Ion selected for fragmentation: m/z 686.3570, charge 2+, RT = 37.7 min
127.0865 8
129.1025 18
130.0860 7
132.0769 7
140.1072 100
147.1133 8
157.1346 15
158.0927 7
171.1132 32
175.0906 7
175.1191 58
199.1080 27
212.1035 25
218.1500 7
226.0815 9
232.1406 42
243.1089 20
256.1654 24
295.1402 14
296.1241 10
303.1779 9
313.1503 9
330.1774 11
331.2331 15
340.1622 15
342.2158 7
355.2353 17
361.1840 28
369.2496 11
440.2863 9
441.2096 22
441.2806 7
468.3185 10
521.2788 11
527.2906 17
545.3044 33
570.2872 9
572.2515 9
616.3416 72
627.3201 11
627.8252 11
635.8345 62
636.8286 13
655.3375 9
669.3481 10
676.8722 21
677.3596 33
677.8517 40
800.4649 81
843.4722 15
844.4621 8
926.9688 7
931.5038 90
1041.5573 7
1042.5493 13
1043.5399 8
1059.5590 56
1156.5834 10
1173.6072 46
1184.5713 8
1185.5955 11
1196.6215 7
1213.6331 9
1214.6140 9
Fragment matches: 175.1191 [y(1)]; 232.1406 [y(2)]; 361.1840 [y(3)]; 545.3044 [y(4)]; 616.3416 [y(5)]; 800.4649 [y(6)]; 931.5038 [y(7)]; 1059.5590 [y(8)]; 1173.6072 [y(9)]; 635.8345 [y(10)^2+]; 199.1080 [b(2)]; 313.1503 [b(3)]; 441.2096 [b(4)]; 572.2515 [b(5)]; 158.0927 [y(1)-NH3]; 527.2906 [y(4)-H2O]; 1041.5573 [y(8)-H2O]; 521.2788 [y(8)-H2O^2+]; 1156.5834 [y(9)-NH3]; 627.3201 [y(10)-NH3^2+]; 295.1402 [b(3)-H2O]; 296.1241 [b(3)-NH3]; 171.1132 [a(2)]; 212.1035 [int. PN]; 243.1089 [int. NQ]; 256.1654 [int. K(+56.03)A]; 340.1622 [int. PNQ]; 440.2863 [int. K(+56.03)AK(+56.03)]; 627.8252 [y(10)-NH3^2+ isotope]
Proposed sequence: TPNQMK(+56.03)AK(+56.03)EGR
Est. probability: 0.90
Modifications: propionylation on K6 and propionylation on K8
Calculated mass: 1370.6976 Da
Precursor error: +1.3 ppm
Intensity explained: 63%
Bond coverage: 10 of 10
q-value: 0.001
Organism: Homo sapiens
Measured neutral mass: 1370.699 Da
Order not shown by the fragments: none

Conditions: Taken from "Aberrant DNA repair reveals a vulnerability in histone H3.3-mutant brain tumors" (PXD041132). The biological source of the sample is Homo sapiens. The proteins underwent trypsin digestion. The mass spectrometer used was Q Exactive HF, with HCD as the fragmentation method.